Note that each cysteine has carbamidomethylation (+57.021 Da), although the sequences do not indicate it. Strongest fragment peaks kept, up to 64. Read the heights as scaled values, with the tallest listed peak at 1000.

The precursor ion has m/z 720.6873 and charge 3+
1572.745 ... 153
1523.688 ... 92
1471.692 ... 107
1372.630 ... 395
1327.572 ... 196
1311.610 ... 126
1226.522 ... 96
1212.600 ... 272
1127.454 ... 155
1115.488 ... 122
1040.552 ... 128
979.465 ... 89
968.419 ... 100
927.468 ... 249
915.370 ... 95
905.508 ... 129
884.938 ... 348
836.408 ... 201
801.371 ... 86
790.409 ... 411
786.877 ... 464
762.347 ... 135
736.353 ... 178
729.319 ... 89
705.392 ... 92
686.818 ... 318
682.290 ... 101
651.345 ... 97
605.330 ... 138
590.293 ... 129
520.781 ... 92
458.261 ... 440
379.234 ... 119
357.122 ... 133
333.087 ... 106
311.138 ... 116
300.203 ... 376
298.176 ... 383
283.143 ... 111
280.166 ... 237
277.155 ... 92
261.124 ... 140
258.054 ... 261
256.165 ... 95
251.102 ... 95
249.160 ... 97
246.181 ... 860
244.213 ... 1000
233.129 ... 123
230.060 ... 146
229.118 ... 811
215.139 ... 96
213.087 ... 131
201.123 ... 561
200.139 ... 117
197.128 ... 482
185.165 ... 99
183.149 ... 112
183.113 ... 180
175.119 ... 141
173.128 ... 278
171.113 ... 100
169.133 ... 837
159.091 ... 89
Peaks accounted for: y2 246.181, y4 458.261, y5 605.330, y7 790.409, y8 927.468, y9 1040.552, y9 2+ 520.781, y11 1212.600, y12 1372.630, y12 2+ 686.818, y13 1471.692, y13 2+ 736.353, y14 1572.745, y14 2+ 786.877, y15 2+ 836.408, y16 2+ 884.938, y16 3+ 590.293, b2 229.118, a2 201.123, PV-CO internal 169.133, PV internal 197.128, PD internal 213.087, YP-CO internal 233.129, YP internal 261.124, PVT-H2O internal 280.166, PVT internal 298.176, CGD internal 333.087
Top hit: IDYPVTVCGDLHGQFPDVK
How sure: 99%
Mods: only the fixed ones
Elemental formula: C97H146N24O30S
Calculated mass: 2159.0357 Da
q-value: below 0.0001
From protein: Serine/threonine-protein phosphatase (EHI_011950, C4LTI9)
Neutral mass: 2159.040 Da
Order taken from the database: I1-D2, G9-D10, G13-Q14, P16-D17, V18-K19

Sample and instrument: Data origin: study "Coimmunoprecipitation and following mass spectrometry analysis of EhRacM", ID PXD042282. The sample is from Entamoeba histolytica HM-1:IMSS. Conditions of this sample: strain: HM-1:IMSS; material: trophozoites; genotype: empty vector (pEhEx-HA mock); treatment: DSP crosslinking; medium: BIS medium; extract: anti-HA co-immunoprecipitation eluate. Enzymatic digestion was performed using trypsin. Instrument = Orbitrap Fusion Lumos.